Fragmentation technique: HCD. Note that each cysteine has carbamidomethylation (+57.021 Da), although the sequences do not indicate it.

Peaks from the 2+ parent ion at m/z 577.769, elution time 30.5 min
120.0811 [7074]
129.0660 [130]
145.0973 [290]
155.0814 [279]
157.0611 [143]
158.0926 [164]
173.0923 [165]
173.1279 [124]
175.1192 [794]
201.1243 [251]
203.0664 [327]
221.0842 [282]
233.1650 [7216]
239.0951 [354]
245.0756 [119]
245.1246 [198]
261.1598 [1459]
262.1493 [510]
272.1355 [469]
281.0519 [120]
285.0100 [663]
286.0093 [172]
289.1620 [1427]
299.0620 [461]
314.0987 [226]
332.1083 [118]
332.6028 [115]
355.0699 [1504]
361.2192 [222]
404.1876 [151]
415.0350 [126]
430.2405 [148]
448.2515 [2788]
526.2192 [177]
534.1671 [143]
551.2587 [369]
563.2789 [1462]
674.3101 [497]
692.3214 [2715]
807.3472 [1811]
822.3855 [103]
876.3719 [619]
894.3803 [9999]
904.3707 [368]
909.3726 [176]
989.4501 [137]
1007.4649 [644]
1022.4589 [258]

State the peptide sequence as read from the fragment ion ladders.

Neutral mass 1153.523 Da (precursor m/z 577.769, 2+).

y ladder, read from the C-terminal end, beginning with water plus a proton (19.018):
y1 175.1192: +156.1014 = R
y2 262.1493: +87.0301 = S
y3 361.2192: +99.0699 = V
y4 448.2515: +87.0323 = S
y5 563.2789: +115.0274 = D
y6 692.3214: +129.0425 = E
y7 807.3472: +115.0258 = D
y8 894.3803: +87.0331 = S
y9 1007.4649: +113.0846 = L/I
Subtracting the last y ion from MH+: 147.07 = F

So the match is FLSDEDSVSR, and its mass works out to 1153.525 Da. These steps cannot tell L from I.

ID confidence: 0.99
Assigned peaks:
ion	m/z
Imm-F	120.0811
y1-NH3+	158.0926
internal-LS-CO	173.1279
y1+	175.1192
internal-LS	201.1243
internal-SD	203.0664
a2+	233.1650
internal-DE	245.0756
y2-NH3+	245.1246
b2+	261.1598
y2+	262.1493
internal-SDE-H2O	314.0987
internal-SDE	332.1083
y3+	361.2192
y4-H2O+	430.2405
y4+	448.2515
y5+	563.2789
y6-H2O+	674.3101
y6+	692.3214
y7+	807.3472
y8-H2O+	876.3719
y8+	894.3803
y9-H2O+	989.4501
y9+	1007.4649